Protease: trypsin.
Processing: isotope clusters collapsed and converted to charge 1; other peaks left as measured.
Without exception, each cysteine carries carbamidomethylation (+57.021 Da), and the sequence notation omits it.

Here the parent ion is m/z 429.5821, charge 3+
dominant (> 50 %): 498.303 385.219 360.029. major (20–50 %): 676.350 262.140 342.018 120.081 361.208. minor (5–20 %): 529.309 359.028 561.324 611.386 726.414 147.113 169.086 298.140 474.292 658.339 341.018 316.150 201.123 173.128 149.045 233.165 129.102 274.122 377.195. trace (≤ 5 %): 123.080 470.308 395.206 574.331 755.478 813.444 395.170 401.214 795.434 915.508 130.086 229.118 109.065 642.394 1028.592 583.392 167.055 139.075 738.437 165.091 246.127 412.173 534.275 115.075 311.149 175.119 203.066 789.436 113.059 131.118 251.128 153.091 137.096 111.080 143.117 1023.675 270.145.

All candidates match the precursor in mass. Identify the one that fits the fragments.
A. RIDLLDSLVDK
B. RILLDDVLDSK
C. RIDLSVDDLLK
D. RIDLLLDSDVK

A
b and y ions matched: 12 for A, 5 for B, 4 for C and 7 for D.

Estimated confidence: 99%
Fragment annotation: [(129.10, "y1-H2O"), (130.09, "y1-NH3"), (147.11, "y1"), (173.13, "int SL-CO"), (201.12, "int SL"), (203.07, "int DS"), (229.12, "int ID"), (262.14, "y2"), (298.14, "int LDS-H2O"), (316.15, "int LDS"), (361.21, "y3"), (385.22, "b3"), (470.31, "a4"), (474.29, "y4"), (498.30, "b4"), (561.32, "y5"), (583.39, "a5"), (611.39, "b5"), (658.34, "y6-H2O"), (676.35, "y6"), (726.41, "b6"), (789.44, "y7"), (795.43, "b7-H2O"), (813.44, "b7")]